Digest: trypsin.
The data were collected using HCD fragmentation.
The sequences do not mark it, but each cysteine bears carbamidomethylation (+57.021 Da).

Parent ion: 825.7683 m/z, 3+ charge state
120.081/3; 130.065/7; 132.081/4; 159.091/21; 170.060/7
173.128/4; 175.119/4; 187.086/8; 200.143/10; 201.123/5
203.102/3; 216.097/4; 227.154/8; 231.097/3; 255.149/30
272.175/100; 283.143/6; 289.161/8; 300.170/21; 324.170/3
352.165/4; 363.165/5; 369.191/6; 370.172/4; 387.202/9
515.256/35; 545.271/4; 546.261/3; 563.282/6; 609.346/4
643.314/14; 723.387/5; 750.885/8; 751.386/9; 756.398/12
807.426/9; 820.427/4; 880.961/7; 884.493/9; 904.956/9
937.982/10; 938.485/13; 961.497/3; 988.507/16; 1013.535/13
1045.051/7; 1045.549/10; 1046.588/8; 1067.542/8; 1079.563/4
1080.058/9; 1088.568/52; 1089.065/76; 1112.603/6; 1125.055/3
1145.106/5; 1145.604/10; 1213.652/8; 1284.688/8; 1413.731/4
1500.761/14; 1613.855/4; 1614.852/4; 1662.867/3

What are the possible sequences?
WISLTNFISEATVEKLQPENR - 0.99

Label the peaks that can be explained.
175.119	y1+
289.161	y2+
515.256	y4+
643.314	y5+
756.398	y6+
884.493	y7+
1013.535	y8+
1112.603	y9+
1213.652	y10+
1284.688	y11+
1413.731	y12+
1500.761	y13+
750.885	y13++
1613.855	y14+
807.426	y14++
880.961	y15++
937.982	y16++
988.507	y17++
1045.051	y18++
1088.568	y19++
1145.106	y20++
300.170	b2+
387.202	b3+
1079.563	y19-H2O++
1080.058	y19-NH3++
369.191	b3-H2O+
272.175	a2+
173.128	int IS-CO
201.123	int IS
216.097	int TN
363.165	int TNF
120.081	F immonium
159.091	W immonium
751.386	y13++ M+1
938.485	y16++ M+1
1045.549	y18++ M+1
1089.065	y19++ M+1
1145.604	y20++ M+1
1614.852	y14+ M+1